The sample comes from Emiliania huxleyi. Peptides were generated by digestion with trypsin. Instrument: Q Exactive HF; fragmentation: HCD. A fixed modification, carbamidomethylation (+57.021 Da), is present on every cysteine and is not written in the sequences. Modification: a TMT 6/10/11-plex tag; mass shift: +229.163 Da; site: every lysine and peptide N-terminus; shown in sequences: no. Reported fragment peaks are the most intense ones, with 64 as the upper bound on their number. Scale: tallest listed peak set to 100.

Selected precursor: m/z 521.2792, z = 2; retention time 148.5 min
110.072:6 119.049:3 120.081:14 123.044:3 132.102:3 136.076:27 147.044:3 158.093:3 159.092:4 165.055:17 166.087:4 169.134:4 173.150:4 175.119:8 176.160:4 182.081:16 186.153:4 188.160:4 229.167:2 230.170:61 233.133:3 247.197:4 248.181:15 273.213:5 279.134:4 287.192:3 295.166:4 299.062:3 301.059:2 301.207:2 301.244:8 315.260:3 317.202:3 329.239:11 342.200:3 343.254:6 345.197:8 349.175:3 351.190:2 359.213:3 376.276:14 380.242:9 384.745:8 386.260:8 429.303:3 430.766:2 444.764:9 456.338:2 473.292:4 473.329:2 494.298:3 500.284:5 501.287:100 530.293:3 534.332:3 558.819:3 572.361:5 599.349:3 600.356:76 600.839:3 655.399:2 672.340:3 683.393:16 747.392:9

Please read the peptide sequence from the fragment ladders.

At charge 2+, a precursor m/z of 521.2792 gives a neutral mass of 1040.544 Da.

b ions read from the N-terminal end; the starting point is a proton (1.007):
b1 329.239: +328.232 = V with the terminal +229.16
b2 386.260: +57.021 = G
b3 501.287: +115.027 = D
b4 600.356: +99.069 = V
b5 747.392: +147.036 = M(+15.99)
Mass difference, last b ion to MH+ minus H2O: 276.15 = a mass that would fit L/I + Y

Sequence with mass gaps: VGDVM(ox)[276.15 Da].

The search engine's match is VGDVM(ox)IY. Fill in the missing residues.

The gap of 276.15 is IY, calculated 276.147.
Whole peptide: calculated 1040.542 Da, measured 1040.544.

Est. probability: 99%
Fragment ions: y1 (182.081), y2 (295.166), b1 (329.239), b2 (386.260), b3 (501.287), b4 (600.356), b5 (747.392), b5-CH4SO (683.393), a1 (301.244), a3 (473.292), a4 (572.361), imm. Y (136.076), intact tag (230.170)